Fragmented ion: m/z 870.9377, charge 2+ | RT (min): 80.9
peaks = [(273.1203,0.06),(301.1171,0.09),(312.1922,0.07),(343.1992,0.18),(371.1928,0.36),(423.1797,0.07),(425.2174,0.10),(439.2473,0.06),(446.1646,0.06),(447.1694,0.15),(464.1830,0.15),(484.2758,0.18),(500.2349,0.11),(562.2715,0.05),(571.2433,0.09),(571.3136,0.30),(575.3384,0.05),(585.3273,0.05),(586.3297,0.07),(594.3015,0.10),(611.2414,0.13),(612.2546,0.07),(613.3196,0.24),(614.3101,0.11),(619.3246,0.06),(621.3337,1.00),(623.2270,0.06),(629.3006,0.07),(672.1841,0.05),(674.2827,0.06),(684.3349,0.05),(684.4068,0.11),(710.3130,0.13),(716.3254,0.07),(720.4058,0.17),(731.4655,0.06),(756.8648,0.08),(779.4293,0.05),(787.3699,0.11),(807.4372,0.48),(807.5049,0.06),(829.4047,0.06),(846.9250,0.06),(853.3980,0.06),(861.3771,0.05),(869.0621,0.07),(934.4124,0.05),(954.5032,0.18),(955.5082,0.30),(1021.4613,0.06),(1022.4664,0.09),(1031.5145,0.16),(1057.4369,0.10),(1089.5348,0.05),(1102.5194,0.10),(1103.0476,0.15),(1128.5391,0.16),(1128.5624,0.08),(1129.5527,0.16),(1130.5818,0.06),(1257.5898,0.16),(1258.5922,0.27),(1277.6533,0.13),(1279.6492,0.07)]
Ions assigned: {"a4": 343.1992, "b4": 371.1928, "y3": 425.2174, "b5": 484.2758, "a6": 585.3273, "b6": 613.3196, "y5": 621.3337, "y10++": 629.3006, "y6": 720.4058, "b7": 787.3699, "y7": 807.4372, "y8": 954.5032, "b9": 1021.4613, "b10-H2O": 1102.5194, "y9": 1128.5391, "y10": 1257.5898}
Plausible peptides:
1) AADIIEC[+71.0371]FSVPVSYR (prob. 0.99)
Modifications: propionamide on C7 | Molecular formula: C78H121N19O24S | Precursor error: +3.2 ppm | Observed mass: 1739.861 Da | Order not shown by the fragments: A1-I4, P11-V12, S13-R15

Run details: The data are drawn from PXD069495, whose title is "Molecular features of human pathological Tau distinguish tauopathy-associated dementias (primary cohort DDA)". Organism of origin: Homo sapiens. Experimental condition: material: cerebral cortex; clinical group: chronic traumatic encephalopathy; extract: sarkosyl-insoluble fraction. Peptides were generated by digestion with trypsin. The measurements were made on timsTOF Pro.